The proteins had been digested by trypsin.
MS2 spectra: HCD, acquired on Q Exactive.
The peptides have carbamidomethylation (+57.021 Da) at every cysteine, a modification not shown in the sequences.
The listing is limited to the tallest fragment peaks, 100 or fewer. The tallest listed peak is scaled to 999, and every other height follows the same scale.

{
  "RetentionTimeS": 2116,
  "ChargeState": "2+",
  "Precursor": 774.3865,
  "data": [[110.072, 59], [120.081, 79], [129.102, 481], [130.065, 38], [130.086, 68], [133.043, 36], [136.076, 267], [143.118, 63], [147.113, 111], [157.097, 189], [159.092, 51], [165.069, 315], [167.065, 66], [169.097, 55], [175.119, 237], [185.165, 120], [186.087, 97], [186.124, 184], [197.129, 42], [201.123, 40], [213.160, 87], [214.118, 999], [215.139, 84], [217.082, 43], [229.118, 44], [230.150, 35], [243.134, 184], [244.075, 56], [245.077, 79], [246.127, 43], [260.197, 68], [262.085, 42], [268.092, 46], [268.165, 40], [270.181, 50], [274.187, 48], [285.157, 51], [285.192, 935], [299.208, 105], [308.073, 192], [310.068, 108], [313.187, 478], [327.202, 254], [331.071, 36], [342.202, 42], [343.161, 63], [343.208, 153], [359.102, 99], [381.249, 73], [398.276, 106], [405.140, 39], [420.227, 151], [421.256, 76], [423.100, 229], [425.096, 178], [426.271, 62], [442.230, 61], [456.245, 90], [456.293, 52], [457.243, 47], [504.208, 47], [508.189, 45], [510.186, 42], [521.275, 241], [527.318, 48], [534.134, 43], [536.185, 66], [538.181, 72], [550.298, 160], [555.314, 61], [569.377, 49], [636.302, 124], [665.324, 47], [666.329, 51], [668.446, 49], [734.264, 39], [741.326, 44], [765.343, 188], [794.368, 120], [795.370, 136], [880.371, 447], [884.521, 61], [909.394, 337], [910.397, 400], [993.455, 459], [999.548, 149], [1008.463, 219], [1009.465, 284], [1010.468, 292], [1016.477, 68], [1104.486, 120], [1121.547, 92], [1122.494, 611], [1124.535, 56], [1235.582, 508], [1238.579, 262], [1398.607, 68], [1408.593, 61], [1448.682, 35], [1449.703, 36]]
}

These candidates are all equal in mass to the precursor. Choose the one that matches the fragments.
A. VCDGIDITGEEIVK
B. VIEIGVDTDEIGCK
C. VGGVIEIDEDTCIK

VGGVIEIDEDTCIK (C).

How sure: very high, 99%
Peak labels: a2 at 129.102; y1-NH3 at 130.086; imm. C(cam) at 133.043; y1 at 147.113; b2 at 157.097; internal-VI-CO at 185.165; a3 at 186.124; internal-ID-CO at 201.123; internal-VI at 213.160; b3 at 214.118; internal-IE-CO at 215.139; internal-DT at 217.082; internal-ID at 229.118; internal-IE at 243.134; internal-TC-H2O at 244.075; internal-DE at 245.077; y2 at 260.197; internal-TC at 262.085; internal-GVI at 270.181; a4 at 285.192; b4 at 313.187; internal-GGVI at 327.202; internal-VIE at 342.202; a5 at 398.276; y3 at 420.227; b5 at 426.271; y4 at 521.275; a6 at 527.318; b6 at 555.314; y5 at 636.302; y6 at 765.343; y7 at 880.371; y8 at 993.455; y9-H2O at 1104.486; y9 at 1122.494; y10 at 1235.582; y13 at 1448.682